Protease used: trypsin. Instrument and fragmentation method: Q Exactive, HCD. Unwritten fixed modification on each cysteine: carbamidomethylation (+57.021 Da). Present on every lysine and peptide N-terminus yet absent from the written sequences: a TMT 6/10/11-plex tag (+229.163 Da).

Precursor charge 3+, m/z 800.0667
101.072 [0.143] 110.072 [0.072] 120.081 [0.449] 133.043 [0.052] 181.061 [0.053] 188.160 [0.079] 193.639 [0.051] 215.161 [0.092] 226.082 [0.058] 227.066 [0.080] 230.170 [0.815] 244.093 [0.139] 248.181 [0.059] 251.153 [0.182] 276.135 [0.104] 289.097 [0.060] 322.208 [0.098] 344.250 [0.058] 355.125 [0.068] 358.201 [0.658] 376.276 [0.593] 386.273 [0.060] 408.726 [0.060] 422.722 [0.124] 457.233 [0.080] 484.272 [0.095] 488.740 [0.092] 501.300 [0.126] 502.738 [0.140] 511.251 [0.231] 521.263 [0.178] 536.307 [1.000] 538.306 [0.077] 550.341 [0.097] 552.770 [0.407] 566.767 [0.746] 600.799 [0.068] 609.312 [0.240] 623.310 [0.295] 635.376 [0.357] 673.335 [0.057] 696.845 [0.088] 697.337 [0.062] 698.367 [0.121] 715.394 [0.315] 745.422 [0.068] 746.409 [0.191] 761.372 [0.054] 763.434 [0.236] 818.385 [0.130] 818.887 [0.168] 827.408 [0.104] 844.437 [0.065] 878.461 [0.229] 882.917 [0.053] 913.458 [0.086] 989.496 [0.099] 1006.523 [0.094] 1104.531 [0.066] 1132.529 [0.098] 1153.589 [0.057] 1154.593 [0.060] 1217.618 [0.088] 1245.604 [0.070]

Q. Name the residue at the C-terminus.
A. K (lysine).

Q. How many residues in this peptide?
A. Residues: 15.

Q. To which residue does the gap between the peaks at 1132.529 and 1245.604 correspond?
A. Gap 113.075: leucine or isoleucine (L/I), residue mass 113.084.

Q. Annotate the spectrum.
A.
m/z 376.28: y1+ +K
m/z 536.31: y2+ +C
m/z 635.38: y3+ +V
m/z 763.43: y4+ +Q
m/z 878.46: y5+ +D
m/z 1006.52: y6+ +Q
m/z 1153.59: y7+ +F
m/z 386.27: b1+ +R
m/z 193.64: b1++
m/z 501.30: b2+ +D
m/z 251.15: b2++
m/z 715.39: b4+ +VD
m/z 358.20: b4++
m/z 844.44: b5+ +E
m/z 422.72: b5++
m/z 502.74: b6++ +C
m/z 1132.53: b7+ +Q
m/z 566.77: b7++
m/z 1245.60: b8+ +L
m/z 623.31: b8++
m/z 696.85: b9++ +F
m/z 818.39: b11++ +QD
m/z 745.42: y4-H2O+
m/z 746.41: y4-NH3+
m/z 989.50: y6-NH3+
m/z 484.27: b2-NH3+
m/z 698.37: b4-NH3+
m/z 827.41: b5-NH3+
m/z 1104.53: a7+
m/z 1217.62: a8+
m/z 244.09: internal QD
m/z 276.14: internal FQ
m/z 289.10: internal CQ
m/z 101.07: Q immonium
m/z 120.08: F immonium
m/z 133.04: C(cam) immonium
m/z 230.17: intact tag
m/z 818.89: b11++ M+1
m/z 1154.59: y7+ M+1

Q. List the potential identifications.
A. RDVDECQLFQDQVCK
Posterior probability: 99%